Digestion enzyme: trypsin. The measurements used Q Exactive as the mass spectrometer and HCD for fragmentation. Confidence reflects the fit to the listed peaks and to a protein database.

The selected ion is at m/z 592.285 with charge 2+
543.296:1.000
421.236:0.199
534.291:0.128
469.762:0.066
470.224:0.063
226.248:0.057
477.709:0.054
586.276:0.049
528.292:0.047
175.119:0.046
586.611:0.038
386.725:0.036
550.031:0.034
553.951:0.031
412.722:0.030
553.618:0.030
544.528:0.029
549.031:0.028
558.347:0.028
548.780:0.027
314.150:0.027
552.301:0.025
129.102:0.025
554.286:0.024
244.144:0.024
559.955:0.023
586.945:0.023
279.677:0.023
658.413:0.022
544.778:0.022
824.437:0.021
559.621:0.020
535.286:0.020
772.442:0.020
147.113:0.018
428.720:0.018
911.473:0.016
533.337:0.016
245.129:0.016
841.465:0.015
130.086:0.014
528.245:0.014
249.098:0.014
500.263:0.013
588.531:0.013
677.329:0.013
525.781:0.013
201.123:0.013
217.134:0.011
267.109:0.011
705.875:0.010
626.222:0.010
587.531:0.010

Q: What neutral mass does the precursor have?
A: Evaluating 2 × (m/z − 1.00728) gives 1182.555 Da.

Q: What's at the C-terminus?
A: R, arginine.

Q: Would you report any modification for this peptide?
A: Yes. The peptide carries the following: phosphorylation on S3.

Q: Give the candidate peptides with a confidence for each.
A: FPS(ph)VDNIRR, 99%

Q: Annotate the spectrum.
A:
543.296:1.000 parent-H3PO4++
421.236:0.199 y7-H3PO4++
534.291:0.128 unknown
469.762:0.066 y8-H3PO4++
470.224:0.063 y7++
226.248:0.057 unknown
477.709:0.054 unknown
586.276:0.049 unknown
528.292:0.047 unknown
175.119:0.046 y1
586.611:0.038 unknown
386.725:0.036 y6++
550.031:0.034 unknown
553.951:0.031 unknown
412.722:0.030 unknown
553.618:0.030 unknown
544.528:0.029 unknown
549.031:0.028 unknown
558.347:0.028 y4
548.780:0.027 unknown
314.150:0.027 b3-H3PO4
552.301:0.025 unknown
129.102:0.025 unknown
554.286:0.024 unknown
244.144:0.024 unknown
559.955:0.023 unknown
586.945:0.023 unknown
279.677:0.023 y4++
658.413:0.022 unknown
544.778:0.022 unknown
824.437:0.021 unknown
559.621:0.020 unknown
535.286:0.020 unknown
772.442:0.020 y6
147.113:0.018 unknown
428.720:0.018 unknown
911.473:0.016 b8-H3PO4
533.337:0.016 unknown
245.129:0.016 b2
841.465:0.015 y7-H3PO4
130.086:0.014 unknown
528.245:0.014 b5-H3PO4
249.098:0.014 unknown
500.263:0.013 unknown
588.531:0.013 unknown
677.329:0.013 unknown
525.781:0.013 unknown
201.123:0.013 unknown
217.134:0.011 a2
267.109:0.011 unknown
705.875:0.010 unknown
626.222:0.010 b5
587.531:0.010 unknown

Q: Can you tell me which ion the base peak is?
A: Identity of m/z 543.296: parent-H3PO4++ - the whole peptide after loss of phosphoric acid.